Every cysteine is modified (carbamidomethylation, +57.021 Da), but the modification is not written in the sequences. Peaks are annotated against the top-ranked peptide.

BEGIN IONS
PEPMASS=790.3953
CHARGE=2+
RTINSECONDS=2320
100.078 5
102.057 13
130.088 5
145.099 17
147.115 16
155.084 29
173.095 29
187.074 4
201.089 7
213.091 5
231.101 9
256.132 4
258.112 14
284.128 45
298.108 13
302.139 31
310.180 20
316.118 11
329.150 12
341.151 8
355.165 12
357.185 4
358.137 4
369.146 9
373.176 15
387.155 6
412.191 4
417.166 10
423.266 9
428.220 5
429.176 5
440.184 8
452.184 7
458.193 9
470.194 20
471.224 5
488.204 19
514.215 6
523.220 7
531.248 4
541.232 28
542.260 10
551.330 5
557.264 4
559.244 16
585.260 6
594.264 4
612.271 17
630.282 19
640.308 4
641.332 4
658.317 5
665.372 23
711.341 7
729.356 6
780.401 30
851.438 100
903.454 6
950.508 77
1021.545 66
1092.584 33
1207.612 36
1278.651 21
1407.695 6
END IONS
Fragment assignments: Imm-E 102.057, y1-NH3 130.088, a2 145.099, y1 147.115, b2-H2O 155.084, b2 173.095, int AD 187.074, int EA 201.089, int TE-H2O 213.091, int TE 231.101, int ADA 258.112, b3-H2O 284.128, int EAD-H2O 298.108, b3 302.139, y2 310.180, int EAD 316.118, int ADAA 329.150, b4-H2O 355.165, int DAAV 357.185, b4 373.176, int EADA 387.155, int TEAD 417.166, y3 423.266, int ADNQ 429.176, b5-H2O 470.194, int DNQL 471.224, b5 488.204, a6 531.248, b6-H2O 541.232, y4 551.330, b6 559.244, b7-H2O 612.271, b7 630.282, y5 665.372, b8-H2O 711.341, b8 729.356, y6 780.401, y7 851.438, y8 950.508, y9 1021.545, y10 1092.584, y11 1207.612, y12 1278.651, y13 1407.695
Sequence: ATEADAAVADNQLYK [99%]
Share of listed intensity explained: 88%
Bonds covered: 13 of 14
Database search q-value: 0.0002
Taxon: Brochothrix thermosphacta

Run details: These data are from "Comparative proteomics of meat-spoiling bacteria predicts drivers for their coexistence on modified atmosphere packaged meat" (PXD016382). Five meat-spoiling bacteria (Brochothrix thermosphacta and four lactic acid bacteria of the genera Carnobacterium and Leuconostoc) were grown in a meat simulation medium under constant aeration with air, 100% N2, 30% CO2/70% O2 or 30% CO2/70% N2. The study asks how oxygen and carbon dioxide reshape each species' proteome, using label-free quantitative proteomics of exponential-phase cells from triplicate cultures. The peptides come from proteins digested with trypsin. Tandem mass spectra were obtained on Q Exactive HF-X by means of HCD fragmentation.